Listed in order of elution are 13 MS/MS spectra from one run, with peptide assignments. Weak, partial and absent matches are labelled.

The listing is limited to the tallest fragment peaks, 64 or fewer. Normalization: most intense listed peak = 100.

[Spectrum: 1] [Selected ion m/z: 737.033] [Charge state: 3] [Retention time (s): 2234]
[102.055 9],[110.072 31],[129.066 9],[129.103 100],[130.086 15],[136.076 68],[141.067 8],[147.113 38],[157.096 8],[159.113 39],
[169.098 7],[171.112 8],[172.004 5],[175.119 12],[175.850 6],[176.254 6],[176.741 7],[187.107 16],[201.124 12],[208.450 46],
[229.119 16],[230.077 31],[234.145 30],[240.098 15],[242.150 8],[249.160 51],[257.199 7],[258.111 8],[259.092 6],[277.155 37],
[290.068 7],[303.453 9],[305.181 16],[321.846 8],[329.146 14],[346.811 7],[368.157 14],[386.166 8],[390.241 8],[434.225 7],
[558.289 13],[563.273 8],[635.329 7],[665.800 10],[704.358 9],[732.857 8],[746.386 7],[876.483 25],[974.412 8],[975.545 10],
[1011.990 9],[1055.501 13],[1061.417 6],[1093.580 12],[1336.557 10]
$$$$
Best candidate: VSSTGLSLKKEEEEEEEASK
Reliability: strong, 90%
Could also be: n/a
Calculated monoisotopic mass: 2208.0645 Da
Fragment ions:
- 102.055: Imm-E
- 129.103: y1-H2O
- 130.086: y1-NH3
- 147.113: y1
- 159.113: a2
- 169.098: b2-H2O
- 187.107: b2
- 234.145: y2
- 305.181: y3
- 434.225: y4
- 563.273: y5
- 1011.990: y18++
- 1055.501: y19++
- 1061.417: y9-H2O
- 1336.557: y11

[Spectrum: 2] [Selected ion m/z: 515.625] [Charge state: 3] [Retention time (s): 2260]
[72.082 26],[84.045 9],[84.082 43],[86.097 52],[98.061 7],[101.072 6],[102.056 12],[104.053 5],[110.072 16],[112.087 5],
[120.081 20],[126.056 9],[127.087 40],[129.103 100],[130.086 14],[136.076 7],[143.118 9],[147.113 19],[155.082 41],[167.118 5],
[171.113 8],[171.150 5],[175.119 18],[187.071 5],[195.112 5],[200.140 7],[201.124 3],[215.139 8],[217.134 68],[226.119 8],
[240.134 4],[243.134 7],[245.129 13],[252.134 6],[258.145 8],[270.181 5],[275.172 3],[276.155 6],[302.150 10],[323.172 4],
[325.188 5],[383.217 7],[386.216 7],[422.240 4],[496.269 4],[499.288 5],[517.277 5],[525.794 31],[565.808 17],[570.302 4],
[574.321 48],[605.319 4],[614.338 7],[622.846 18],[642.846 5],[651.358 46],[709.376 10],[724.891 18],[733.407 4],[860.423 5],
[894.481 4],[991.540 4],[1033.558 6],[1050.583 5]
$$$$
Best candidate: AKLEEQLKETVEK
Reliability: strong, 90%
Could also be: n/a
Calculated monoisotopic mass: 1543.8457 Da
Fragment ions:
- 72.082: Imm-V
- 84.045: Imm-E-H2O
- 84.082: Imm-K-NH3
- 86.097: Imm-L/I
- 101.072: Imm-Q
- 102.056: Imm-E
- 129.103: y1-H2O
- 130.086: y1-NH3
- 147.113: y1
- 200.140: b2
- 258.145: y2-H2O
- 276.155: y2
- 605.319: y5
- 733.407: y6

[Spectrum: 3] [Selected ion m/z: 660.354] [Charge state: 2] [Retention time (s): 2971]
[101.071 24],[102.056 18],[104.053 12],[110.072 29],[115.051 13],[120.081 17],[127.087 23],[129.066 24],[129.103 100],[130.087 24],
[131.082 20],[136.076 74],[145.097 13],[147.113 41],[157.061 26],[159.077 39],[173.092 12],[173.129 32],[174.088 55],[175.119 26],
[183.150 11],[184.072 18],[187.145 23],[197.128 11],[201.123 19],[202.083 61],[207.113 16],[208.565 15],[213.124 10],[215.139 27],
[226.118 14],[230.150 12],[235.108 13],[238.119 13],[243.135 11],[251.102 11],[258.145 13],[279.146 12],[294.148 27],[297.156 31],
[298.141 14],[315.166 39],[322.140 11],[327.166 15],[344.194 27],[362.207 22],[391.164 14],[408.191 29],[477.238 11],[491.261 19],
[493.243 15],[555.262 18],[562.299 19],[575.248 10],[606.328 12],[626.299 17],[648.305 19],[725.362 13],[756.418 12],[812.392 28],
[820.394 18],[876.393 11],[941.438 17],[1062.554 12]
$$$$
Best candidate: SAVGSAQLLMSQK
Reliability: very strong, 99%
Could also be: n/a
Calculated monoisotopic mass: 1318.6915 Da
Fragment ions:
- 101.071: Imm-Q
- 104.053: Imm-M
- 129.103: y1-H2O
- 130.087: y1-NH3
- 131.082: a2
- 147.113: y1
- 159.077: b2
- 230.150: a3
- 258.145: b3
- 297.156: b4-H2O
- 315.166: b4
- 344.194: y3-H2O
- 362.207: y3
- 493.243: y4
- 606.328: y5
- 1062.554: y10

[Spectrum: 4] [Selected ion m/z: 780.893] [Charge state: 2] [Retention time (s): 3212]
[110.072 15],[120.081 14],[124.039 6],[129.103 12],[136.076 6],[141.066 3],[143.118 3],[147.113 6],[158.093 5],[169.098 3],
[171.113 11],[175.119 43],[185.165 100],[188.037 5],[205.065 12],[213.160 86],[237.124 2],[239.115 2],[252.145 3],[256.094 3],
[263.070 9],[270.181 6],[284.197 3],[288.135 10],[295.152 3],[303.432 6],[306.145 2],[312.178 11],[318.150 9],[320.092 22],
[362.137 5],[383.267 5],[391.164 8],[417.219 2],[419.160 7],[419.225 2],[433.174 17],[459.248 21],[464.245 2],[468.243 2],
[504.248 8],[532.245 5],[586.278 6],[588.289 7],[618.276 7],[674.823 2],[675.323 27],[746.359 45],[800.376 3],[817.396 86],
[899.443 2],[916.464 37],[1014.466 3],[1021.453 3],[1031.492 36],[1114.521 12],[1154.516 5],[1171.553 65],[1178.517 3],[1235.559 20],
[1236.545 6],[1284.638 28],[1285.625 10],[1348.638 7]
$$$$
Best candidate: IVIGM(+15.99)DVAASEFHR
Reliability: very strong, 99%
Could also be: n/a
Calculated monoisotopic mass: 1559.7766 Da
Fragment ions:
- 110.072: Imm-H
- 120.081: Imm-F
- 143.118: int IG-CO
- 158.093: y1-NH3
- 171.113: int IG
- 175.119: y1
- 185.165: a2
- 205.065: int GM(+15.99)
- 213.160: b2
- 263.070: int M(+15.99)D
- 270.181: int VIG
- 295.152: y2-NH3
- 312.178: y2
- 318.150: int IGM(+15.99)
- 320.092: int GM(+15.99)D
- 362.137: int M(+15.99)DV
- 383.267: b4
- 417.219: int VIGM(+15.99)
- 419.160: int GM(+15.99)DV
- 433.174: int IGM(+15.99)D
- 459.248: y3
- 586.278: y11-CH4SO++
- 588.289: y4
- 618.276: y11++
- 674.823: y12++
- 675.323: y5
- 746.359: y6
- 800.376: y7-NH3
- 817.396: y7
- 899.443: y8-NH3
- 916.464: y8
- 1014.466: y9-NH3
- 1031.492: y9
- 1171.553: y11-CH4SO
- 1178.517: y10
- 1235.559: y11
- 1284.638: y12-CH4SO
- 1348.638: y12

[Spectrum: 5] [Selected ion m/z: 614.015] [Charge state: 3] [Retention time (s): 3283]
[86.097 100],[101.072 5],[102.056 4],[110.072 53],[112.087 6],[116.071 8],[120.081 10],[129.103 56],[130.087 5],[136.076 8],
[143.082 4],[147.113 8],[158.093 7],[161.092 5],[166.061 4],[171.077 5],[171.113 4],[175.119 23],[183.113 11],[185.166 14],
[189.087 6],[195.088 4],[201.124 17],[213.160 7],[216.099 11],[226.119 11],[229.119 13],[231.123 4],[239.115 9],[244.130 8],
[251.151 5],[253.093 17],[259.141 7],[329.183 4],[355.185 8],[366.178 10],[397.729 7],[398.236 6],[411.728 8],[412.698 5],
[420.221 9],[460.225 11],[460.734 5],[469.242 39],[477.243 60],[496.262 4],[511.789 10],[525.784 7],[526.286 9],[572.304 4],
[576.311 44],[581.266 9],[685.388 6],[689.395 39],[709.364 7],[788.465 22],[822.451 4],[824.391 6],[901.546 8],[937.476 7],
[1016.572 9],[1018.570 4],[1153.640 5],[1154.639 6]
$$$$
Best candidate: MDKAKIHDIVLVGGSTR
Reliability: very strong, 99%
Could also be: n/a
Calculated monoisotopic mass: 1839.0037 Da
Fragment ions:
- 86.097: Imm-L/I
- 110.072: Imm-H
- 112.087: Imm-R-NH3
- 158.093: y1-NH3
- 161.092: int ST-CO
- 171.077: int ST-H2O
- 175.119: y1
- 185.166: int IV-CO
- 189.087: int ST
- 201.124: int DI-CO
- 213.160: int IV
- 229.119: int DI
- 244.130: int DK
- 251.151: int IH
- 253.093: int HD
- 259.141: y2-NH3
- 366.178: int IHD
- 420.221: y4
- 477.243: y5
- 576.311: y6
- 689.395: y7
- 788.465: y8
- 901.546: y9
- 1016.572: y10
- 1153.640: y11
- 1154.639: y11 iso1

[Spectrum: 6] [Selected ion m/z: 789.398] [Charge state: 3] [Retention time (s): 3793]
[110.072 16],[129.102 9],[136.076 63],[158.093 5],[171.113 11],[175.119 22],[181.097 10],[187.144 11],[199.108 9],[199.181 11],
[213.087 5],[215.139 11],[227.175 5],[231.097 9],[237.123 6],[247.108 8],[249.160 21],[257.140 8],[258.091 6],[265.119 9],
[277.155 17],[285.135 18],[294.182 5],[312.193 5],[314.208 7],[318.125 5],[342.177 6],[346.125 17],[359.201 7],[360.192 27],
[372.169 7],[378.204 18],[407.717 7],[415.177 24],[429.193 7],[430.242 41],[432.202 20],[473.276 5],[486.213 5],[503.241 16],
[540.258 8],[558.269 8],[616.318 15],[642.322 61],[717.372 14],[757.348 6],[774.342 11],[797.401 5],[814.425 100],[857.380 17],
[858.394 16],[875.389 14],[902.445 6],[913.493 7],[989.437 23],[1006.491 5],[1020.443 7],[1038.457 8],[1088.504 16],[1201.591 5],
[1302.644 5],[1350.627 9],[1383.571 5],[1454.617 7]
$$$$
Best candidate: LGLMRDDTIYENDDVKEAIR
Reliability: weak, 60%
Could also be: n/a
Fragment ions:
- 136.076: Imm-Y
- 158.093: y1-NH3
- 171.113: b2
- 175.119: y1
- 902.445: b8

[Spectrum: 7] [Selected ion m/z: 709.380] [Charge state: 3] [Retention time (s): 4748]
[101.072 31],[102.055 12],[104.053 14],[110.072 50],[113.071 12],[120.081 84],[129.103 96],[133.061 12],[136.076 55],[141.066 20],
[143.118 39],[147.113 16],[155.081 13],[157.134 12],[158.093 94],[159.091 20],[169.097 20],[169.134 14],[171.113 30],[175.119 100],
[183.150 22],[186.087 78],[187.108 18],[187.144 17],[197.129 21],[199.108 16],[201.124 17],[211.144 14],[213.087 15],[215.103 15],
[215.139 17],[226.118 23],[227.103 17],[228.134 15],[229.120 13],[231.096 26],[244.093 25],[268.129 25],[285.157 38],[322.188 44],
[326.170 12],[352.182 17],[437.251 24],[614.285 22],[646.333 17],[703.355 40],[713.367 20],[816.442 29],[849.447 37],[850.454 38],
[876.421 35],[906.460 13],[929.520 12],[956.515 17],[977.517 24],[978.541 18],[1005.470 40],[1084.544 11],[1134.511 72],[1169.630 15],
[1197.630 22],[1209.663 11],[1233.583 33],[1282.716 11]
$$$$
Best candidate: (-17.03)-QEINYTRPVIILGPMKDR
Reliability: strong, 90%
Could also be: n/a
Calculated monoisotopic mass: 2125.1354 Da
Fragment ions:
- 101.072: Imm-Q
- 102.055: Imm-E
- 104.053: Imm-M
- 136.076: Imm-Y
- 158.093: y1-NH3
- 175.119: y1
- 213.087: a2
- 326.170: a3
- 352.182: y6++
- 646.333: y5
- 703.355: y6
- 816.442: y7
- 929.520: y8
- 1084.544: b9
- 1169.630: a10
- 1197.630: b10
Apparently also in the isolation window: NAVEEYVYEFR, 2+, precursor 709.83. Ions: b2 186.087, b3 285.157, y2 322.188, y5 713.367, y6 876.421, y7 1005.470, y8 1134.511, y9 1233.583

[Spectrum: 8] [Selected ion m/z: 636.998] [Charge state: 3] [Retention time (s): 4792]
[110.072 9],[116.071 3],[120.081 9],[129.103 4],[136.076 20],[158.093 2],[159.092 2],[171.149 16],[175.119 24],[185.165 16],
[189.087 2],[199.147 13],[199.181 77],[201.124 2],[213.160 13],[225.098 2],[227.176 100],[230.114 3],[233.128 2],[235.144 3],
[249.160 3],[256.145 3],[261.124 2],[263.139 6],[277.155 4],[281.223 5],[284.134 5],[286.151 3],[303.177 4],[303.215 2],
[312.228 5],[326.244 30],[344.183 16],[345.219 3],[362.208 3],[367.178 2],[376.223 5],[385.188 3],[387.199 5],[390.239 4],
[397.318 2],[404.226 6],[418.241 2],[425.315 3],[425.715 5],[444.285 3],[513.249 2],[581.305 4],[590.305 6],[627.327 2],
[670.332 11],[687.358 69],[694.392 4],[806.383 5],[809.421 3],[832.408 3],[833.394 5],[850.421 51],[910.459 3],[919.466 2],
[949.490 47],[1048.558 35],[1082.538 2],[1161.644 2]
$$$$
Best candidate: VILLDGSEYIC(+57.02)DVEKR
Reliability: strong, 90%
Could also be: n/a
Calculated monoisotopic mass: 1907.9663 Da
Fragment ions:
- 136.076: Imm-Y
- 158.093: y1-NH3
- 175.119: y1
- 185.165: a2
- 213.160: b2
- 303.215: y2
- 326.244: b3
- 806.383: y6
- 919.466: y7
- 1082.538: y8
Apparently also in the isolation window: LLVVYPWTQR, 2+, precursor 637.87. Ions: b2 227.176, y2 303.177, y3 404.226, b4 425.315, y4 590.305, y5 687.358, y6 850.421, y7 949.490, y8 1048.558, y9 1161.644

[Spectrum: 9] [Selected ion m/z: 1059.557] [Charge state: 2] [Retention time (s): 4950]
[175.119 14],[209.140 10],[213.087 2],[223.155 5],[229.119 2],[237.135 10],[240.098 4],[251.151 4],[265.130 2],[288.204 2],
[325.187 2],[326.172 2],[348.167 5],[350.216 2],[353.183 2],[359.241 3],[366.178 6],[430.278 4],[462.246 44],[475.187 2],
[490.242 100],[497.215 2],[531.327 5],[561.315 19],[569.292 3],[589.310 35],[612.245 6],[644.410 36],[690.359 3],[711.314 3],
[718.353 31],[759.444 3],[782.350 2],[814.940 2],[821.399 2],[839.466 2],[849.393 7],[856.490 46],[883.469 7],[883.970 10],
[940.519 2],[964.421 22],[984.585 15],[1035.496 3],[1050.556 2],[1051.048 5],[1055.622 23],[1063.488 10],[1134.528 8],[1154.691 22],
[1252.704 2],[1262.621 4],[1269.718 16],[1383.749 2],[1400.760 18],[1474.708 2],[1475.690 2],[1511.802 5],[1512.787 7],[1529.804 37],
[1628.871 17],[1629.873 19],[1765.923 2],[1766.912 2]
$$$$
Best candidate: (-17.03)-QQIHVEMDVAKPDLTAALR
Reliability: very strong, 99%
Could also be: n/a
Calculated monoisotopic mass: 2117.0939 Da
Fragment ions:
- 175.119: y1
- 209.140: int HV-CO
- 213.087: int PD
- 223.155: int IH-CO
- 229.119: int VE
- 237.135: int HV
- 240.098: b2
- 251.151: int IH
- 288.204: y2
- 325.187: a3
- 326.172: int PDL
- 348.167: int HVE-H2O
- 350.216: int IHV
- 353.183: b3
- 359.241: y3
- 366.178: int HVE
- 430.278: y4
- 462.246: a4
- 475.187: int VEMD
- 490.242: b4
- 497.215: int HVEM
- 531.327: y5
- 561.315: a5
- 569.292: int PDLTAA
- 589.310: b5
- 644.410: y6
- 690.359: a6
- 718.353: b6
- 759.444: y7
- 814.940: y15++
- 821.399: a7
- 839.466: y8-NH3
- 849.393: b7
- 856.490: y8
- 883.469: y16++
- 883.970: y16++ iso1
- 964.421: b8
- 984.585: y9
- 1035.496: a9
- 1050.556: prec-H2O++
- 1051.048: prec-NH3++
- 1055.622: y10
- 1063.488: b9
- 1134.528: b10
- 1154.691: y11
- 1262.621: b11
- 1269.718: y12
- 1400.760: y13
- 1474.708: b13
- 1511.802: y14-H2O
- 1512.787: y14-NH3
- 1529.804: y14
- 1628.871: y15
- 1629.873: y15 iso1
- 1765.923: y16
- 1766.912: y16 iso1

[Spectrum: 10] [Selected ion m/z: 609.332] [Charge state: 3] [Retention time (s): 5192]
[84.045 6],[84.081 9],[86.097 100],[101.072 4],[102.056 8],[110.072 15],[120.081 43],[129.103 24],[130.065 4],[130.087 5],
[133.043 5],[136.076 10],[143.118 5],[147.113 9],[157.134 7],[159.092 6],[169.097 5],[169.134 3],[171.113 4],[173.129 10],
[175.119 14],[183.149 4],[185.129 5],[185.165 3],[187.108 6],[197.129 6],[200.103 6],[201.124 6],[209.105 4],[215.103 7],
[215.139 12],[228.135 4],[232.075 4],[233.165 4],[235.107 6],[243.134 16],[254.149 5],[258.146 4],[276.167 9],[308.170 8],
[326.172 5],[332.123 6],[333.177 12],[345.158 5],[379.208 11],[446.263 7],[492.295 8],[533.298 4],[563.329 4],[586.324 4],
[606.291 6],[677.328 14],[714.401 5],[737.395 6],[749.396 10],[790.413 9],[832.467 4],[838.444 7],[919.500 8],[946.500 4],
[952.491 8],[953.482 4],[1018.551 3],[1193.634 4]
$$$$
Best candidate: VDFSLAGALNTGFKETR
Reliability: very strong, 99%
Could also be: n/a
Calculated monoisotopic mass: 1824.9370 Da
Fragment ions:
- 84.045: Imm-E-H2O
- 84.081: Imm-K-NH3
- 86.097: Imm-L/I
- 102.056: Imm-E
- 120.081: Imm-F
- 175.119: y1
- 187.108: a2
- 200.103: int AGA
- 215.103: b2
- 276.167: y2
- 737.395: y6
- 838.444: y7
- 952.491: y8
- 1193.634: y11

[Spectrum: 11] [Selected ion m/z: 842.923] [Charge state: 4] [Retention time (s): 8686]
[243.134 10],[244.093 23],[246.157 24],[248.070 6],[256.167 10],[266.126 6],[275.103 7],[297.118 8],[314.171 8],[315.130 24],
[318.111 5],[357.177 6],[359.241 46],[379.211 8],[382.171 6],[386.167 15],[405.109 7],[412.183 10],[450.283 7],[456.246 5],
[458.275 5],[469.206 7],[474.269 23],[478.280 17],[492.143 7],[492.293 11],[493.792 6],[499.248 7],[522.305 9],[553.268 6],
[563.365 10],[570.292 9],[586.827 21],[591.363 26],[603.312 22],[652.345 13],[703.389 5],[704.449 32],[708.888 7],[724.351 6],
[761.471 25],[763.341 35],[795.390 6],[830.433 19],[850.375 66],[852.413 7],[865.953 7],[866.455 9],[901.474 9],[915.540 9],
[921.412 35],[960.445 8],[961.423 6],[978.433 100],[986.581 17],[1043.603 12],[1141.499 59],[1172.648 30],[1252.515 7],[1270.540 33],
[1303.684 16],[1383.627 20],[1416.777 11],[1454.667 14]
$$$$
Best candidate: VLGAHILGPGAGEMINEAALALEYGASC(+57.02)EDIAR
Reliability: very strong, 99%
Could also be: n/a
Calculated monoisotopic mass: 3367.6541 Da
Fragment ions:
- 243.134: int LE
- 244.093: int NE
- 246.157: y2
- 248.070: int SC(+57.02)
- 256.167: int AAL
- 266.126: int GAH
- 297.118: int NEA-H2O
- 314.171: int ALE
- 315.130: int NEA
- 318.111: int GEM
- 357.177: int INE
- 359.241: y3
- 379.211: int LGAH
- 382.171: y6++
- 386.167: int NEAA
- 405.109: int C(+57.02)ED
- 412.183: int PGAGE
- 450.283: a5
- 458.275: b10++
- 474.269: y4
- 478.280: b5
- 492.143: int SC(+57.02)ED
- 493.792: b11++
- 522.305: b12++
- 563.365: a6
- 586.827: b13++
- 591.363: b6
- 603.312: y5
- 652.345: b14++
- 704.449: b7
- 708.888: b15++
- 761.471: b8
- 763.341: y6
- 830.433: b17++
- 850.375: y7
- 865.953: b18++
- 866.455: b18++ iso1
- 901.474: b19++
- 915.540: b10
- 921.412: y8
- 978.433: y9
- 986.581: b11
- 1043.603: b12
- 1141.499: y10
- 1172.648: b13
- 1270.540: y11
- 1303.684: b14
- 1383.627: y12
- 1416.777: b15
- 1454.667: y13

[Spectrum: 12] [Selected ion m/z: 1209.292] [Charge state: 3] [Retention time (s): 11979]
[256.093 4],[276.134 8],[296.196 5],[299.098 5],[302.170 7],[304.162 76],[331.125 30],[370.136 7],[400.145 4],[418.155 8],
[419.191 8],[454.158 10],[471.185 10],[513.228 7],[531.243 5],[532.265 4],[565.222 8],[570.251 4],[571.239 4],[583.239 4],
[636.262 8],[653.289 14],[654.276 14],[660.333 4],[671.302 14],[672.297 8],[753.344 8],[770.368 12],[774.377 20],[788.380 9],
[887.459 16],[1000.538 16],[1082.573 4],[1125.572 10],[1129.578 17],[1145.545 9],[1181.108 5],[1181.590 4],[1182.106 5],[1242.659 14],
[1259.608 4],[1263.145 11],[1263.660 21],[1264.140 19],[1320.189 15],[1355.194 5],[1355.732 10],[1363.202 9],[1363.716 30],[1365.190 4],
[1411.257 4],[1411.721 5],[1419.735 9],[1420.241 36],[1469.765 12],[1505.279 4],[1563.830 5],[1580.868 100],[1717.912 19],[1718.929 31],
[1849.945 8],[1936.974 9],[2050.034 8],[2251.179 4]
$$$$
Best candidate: SITNDSAVLSLFQSINSMHPQLLELLNQLDER
Reliability: very strong, 99%
Could also be: n/a
Calculated monoisotopic mass: 3624.8458 Da
Fragment ions:
- 276.134: int FQ
- 302.170: b3
- 304.162: y2
- 331.125: int TND
- 418.155: int TNDS
- 419.191: y3
- 513.228: b5-H2O
- 531.243: b5
- 532.265: y4
- 660.333: y5
- 671.302: b7-H2O
- 770.368: b8-H2O
- 774.377: y6
- 788.380: b8
- 887.459: y7
- 1000.538: y8
- 1125.572: y19++
- 1129.578: y9
- 1181.108: y20-NH3++
- 1242.659: y10
- 1263.145: y21++
- 1355.732: y11
- 1363.202: y23++
- 1411.257: y24-NH3++
- 1419.735: y24++
- 1563.830: y13-NH3
- 1580.868: y13
- 1717.912: y14
- 1718.929: y14 iso1
- 2050.034: y17

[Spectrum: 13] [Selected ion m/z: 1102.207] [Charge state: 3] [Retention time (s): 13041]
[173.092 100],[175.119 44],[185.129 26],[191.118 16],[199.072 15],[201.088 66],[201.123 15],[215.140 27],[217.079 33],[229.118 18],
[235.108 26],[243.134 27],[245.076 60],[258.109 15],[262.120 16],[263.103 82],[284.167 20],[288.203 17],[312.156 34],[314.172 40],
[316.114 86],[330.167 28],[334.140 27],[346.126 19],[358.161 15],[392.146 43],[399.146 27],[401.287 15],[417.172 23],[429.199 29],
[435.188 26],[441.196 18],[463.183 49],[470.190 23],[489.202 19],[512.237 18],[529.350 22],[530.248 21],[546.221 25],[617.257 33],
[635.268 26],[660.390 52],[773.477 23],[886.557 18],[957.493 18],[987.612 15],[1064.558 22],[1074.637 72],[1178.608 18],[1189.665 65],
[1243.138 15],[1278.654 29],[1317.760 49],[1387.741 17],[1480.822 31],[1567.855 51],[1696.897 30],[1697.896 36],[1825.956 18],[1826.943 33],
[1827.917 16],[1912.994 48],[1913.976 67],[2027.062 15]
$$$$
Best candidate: TAFDEAIAELDTLSEESYKDSTLVM(+15.99)QLLR
Reliability: strong, 90%
Could also be: n/a
Calculated monoisotopic mass: 3303.6068 Da
Fragment ions:
- 173.092: b2
- 175.119: y1
- 288.203: y2
- 401.287: y3
- 435.188: b4
- 529.350: y4
- 546.221: b5-H2O
- 617.257: b6-H2O
- 635.268: b6
- 1827.917: y15

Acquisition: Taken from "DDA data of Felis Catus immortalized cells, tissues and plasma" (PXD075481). Sample: Felis catus. Resource study building a PeptideAtlas of the domestic cat proteome from immortalized feline cell lines, several tissues and serum using DDA proteomics. Tissues come from a single healthy cat, acquired as technical replicate runs; the aim is identification coverage, not comparison between groups. Conditions of this sample: material: brain tissue; health: healthy. The peptides come from proteins digested with trypsin. Measured on Q Exactive HF (HCD).